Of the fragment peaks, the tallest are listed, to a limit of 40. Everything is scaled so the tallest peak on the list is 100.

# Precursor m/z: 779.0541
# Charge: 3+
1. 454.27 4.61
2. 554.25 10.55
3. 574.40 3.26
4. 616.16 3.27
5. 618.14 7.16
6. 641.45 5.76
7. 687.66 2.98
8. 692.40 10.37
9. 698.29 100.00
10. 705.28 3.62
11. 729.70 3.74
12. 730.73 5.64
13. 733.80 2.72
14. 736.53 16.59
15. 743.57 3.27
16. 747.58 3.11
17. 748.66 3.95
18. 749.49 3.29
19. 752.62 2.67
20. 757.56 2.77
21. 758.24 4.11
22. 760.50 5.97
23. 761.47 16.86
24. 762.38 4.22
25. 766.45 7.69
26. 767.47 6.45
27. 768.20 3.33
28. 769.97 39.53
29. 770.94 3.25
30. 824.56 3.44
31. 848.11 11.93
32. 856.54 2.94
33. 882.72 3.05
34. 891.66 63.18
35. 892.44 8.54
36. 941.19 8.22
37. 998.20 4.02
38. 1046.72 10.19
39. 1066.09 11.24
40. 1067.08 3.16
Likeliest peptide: GADPNVSNNNEQTAVHIAVQTR
Chance of being right: 90%
PTMs: none
Calculated mass: 2334.1312 Da
Precursor error: +3.9 ppm
Order not shown by the fragments: G1-A2, N10-V15, H16-I17, A18-R22
Assignments: 554.25 b6 | 574.40 y5 | 641.45 b7 | 692.40 y19-H2O+++ or y19-NH3+++ | 698.29 y19+++ or b14-H2O++ | 733.80 y13++ | 736.53 y20+++ | 824.56 y7 | 848.11 y15++ | 891.66 y16++ | 941.19 y17++ | 998.20 y18++ | 1046.72 y19++

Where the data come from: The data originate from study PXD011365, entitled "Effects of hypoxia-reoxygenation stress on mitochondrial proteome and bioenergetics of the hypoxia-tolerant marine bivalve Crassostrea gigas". Organism: Magallana gigas. Sample details: material: gill mitochondria; extract: phosphoprotein-enriched mitochondrial proteins. Enzyme: trypsin. Low-resolution MS/MS; allow 0.5 m/z on fragment masses.